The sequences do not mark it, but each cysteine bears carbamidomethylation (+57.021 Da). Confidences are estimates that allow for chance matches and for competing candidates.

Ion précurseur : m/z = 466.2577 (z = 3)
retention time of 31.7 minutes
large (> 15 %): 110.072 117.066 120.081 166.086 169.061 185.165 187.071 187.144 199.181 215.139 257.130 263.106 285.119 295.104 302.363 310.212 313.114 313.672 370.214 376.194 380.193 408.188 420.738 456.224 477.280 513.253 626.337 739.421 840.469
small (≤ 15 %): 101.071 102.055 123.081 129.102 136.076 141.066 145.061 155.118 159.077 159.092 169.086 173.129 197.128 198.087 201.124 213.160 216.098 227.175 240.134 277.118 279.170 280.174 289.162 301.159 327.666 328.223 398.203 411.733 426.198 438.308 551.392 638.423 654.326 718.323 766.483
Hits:
#1 EGGSLITLIHSGGR (99%)
Modifications: none
Formula: C59H101N19O20
Share of listed intensity explained: 63%
Neutral mass: 1395.751 Da
Explained peaks:
* 102.055 = a1
* 110.072 = imm. H
* 117.066 = internal-GS-28
* 145.061 = internal-GS
* 159.077 = a2
* 169.061 = b2-18
* 173.129 = internal-SL-28
* 187.071 = b2
* 187.144 = internal-IT-28
* 197.128 = internal-IT-18
* 199.181 = internal-LI-28
* 201.124 = internal-SL
* 215.139 = internal-IT
* 216.098 = a3
* 227.175 = internal-LI
* 257.130 = y5^2+
* 289.162 = y3
* 310.212 = internal-LIT-18
* 313.114 = b4-18
* 313.672 = y6^2+
* 328.223 = internal-LIT
* 370.214 = y7^2+
* 376.194 = y4
* 411.733 = y8-18^2+
* 420.738 = y8^2+
* 426.198 = b5-18
* 477.280 = y9^2+
* 513.253 = y5
* 626.337 = y6
* 739.421 = y7
* 840.469 = y8

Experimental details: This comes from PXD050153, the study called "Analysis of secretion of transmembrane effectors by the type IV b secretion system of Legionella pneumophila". Sample organism: Legionella pneumophila. The digest was prepared with trypsin. These are HCD spectra acquired on Q Exactive.